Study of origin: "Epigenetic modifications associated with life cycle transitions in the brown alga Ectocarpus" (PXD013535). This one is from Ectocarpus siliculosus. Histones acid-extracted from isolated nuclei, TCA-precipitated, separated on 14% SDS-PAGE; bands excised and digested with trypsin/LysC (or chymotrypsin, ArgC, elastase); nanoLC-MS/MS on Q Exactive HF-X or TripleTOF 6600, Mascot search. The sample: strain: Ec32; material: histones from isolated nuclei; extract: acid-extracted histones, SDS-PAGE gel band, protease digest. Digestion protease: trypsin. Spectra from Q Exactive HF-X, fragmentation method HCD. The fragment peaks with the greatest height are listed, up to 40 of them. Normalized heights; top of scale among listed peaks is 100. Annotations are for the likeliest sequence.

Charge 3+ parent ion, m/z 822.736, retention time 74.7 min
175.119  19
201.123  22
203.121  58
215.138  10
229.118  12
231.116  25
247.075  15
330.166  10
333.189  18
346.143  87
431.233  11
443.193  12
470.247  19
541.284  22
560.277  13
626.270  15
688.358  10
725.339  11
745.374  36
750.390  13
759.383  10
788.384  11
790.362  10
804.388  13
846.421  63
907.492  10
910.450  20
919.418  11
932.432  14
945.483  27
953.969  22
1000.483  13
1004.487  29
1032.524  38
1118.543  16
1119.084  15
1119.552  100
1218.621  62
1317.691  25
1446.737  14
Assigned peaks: 175.12 y1, 201.12 int. VT, 203.12 a2, 215.14 int. LT, 229.12 int. DL, 231.12 b2, 247.08 int. MD, 330.17 int. DLT, 333.19 y3, 346.14 b3, 470.25 y4, 541.28 y5, 560.28 b5, 688.36 y6, 745.37 y7, 846.42 y8, 910.45 y18(2+), 945.48 y9, 953.97 y19(2+), 1004.49 y20(2+), 1032.52 y10, 1118.54 y22(2+), 1119.55 y11, 1218.62 y12, 1317.69 y13, 1446.74 y14
Peptide call: VMDLTSGSTQEVVSSVTGFAHASR 0.99
Calculated monoisotopic mass: 2465.1857 Da; Intensity explained: 83%; Bonds covered: 18 of 23; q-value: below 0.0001; Observed mass: 2465.186 Da